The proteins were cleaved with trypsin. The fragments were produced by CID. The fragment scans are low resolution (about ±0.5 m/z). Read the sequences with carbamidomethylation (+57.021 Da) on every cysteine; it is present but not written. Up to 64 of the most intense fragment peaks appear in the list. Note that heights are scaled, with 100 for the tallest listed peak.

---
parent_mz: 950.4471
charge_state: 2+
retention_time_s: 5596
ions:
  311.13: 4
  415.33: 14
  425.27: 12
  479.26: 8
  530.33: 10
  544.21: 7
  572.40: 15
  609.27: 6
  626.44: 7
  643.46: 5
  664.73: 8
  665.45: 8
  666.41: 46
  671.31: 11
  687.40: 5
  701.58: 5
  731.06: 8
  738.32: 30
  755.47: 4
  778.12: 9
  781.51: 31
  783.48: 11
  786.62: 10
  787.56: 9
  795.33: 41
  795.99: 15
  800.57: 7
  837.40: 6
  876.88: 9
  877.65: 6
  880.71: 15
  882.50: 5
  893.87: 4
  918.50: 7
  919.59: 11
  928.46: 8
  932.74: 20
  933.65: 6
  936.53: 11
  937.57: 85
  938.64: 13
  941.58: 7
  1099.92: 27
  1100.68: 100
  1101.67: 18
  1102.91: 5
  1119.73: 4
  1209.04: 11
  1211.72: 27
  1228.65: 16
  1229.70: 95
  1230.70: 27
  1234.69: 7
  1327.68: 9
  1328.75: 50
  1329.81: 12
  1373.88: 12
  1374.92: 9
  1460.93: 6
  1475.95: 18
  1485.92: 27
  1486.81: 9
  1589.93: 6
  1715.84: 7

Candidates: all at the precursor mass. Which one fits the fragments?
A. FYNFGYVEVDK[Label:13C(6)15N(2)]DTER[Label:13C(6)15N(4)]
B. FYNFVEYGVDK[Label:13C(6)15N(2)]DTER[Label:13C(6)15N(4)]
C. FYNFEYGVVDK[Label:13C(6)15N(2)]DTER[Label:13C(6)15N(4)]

Answer: B
Matched b and y ions stand at 19 for A, 24 for B and 20 for C.

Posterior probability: 99%
Peak annotations:
mz,ion
415.33,y3
530.33,y4
666.41,y5
781.51,y6
880.71,y7
937.57,y8
1100.68,y9
1229.70,y10
1328.75,y11
1475.95,y12
1589.93,y13
795.33,y13++
311.13,b2
425.27,b3
572.40,b4
671.31,b5
800.57,b6
1119.73,b9
1234.69,b10
1485.92,b12
1715.84,b14
919.59,y8-H2O
1211.72,y10-H2O
786.62,y13-H2O++
783.48,b6-NH3
643.46,a5
941.58,parent-H2O++
938.64,y8 M+1
1101.67,y9 M+1
1230.70,y10 M+1
1329.81,y11 M+1
1486.81,b12 M+1